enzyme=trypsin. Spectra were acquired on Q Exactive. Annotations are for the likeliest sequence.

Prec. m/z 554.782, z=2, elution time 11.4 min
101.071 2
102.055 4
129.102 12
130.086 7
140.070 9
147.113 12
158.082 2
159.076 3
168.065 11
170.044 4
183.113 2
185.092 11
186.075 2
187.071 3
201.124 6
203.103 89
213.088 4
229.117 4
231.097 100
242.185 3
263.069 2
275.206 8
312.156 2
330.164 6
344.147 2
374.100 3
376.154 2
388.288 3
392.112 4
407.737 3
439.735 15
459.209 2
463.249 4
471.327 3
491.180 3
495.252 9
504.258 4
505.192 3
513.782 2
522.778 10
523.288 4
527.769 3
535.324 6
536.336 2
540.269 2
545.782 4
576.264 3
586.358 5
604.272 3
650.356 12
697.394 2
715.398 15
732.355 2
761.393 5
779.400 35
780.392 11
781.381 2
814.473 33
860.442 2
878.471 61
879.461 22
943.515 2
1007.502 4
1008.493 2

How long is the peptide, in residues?
Number of residues: 9.

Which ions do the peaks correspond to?
147.11  y1
275.21  y2
388.29  y3
535.32  y4
650.36  y5
779.40  y6
878.47  y7
439.74  y7++
1007.50  y8
504.26  y8++
231.10  b2
330.16  b3
459.21  b4
129.10  y1-H2O
130.09  y1-NH3
471.33  y4-CH4SO
586.36  y5-CH4SO
715.40  y6-CH4SO
761.39  y6-H2O
860.44  y7-H2O
407.74  y7-CH4SO++
495.25  y8-H2O++
213.09  b2-H2O
312.16  b3-H2O
203.10  a2
522.78  precursor-CH4SO++
545.78  precursor-H2O++
201.12  int. EV-CO
229.12  int. EV
242.19  int. LK
263.07  int. DM[Oxidation]
344.15  int. VED
374.10  int. EDM[Oxidation]-H2O
376.15  int. DM[Oxidation]L
392.11  int. EDM[Oxidation]
491.18  int. VEDM[Oxidation]
505.19  int. EDM[Oxidation]L
102.06  immonium E

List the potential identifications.
TEVEDM[Oxidation]LKK [very high]

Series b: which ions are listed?
b2, b3 and b4.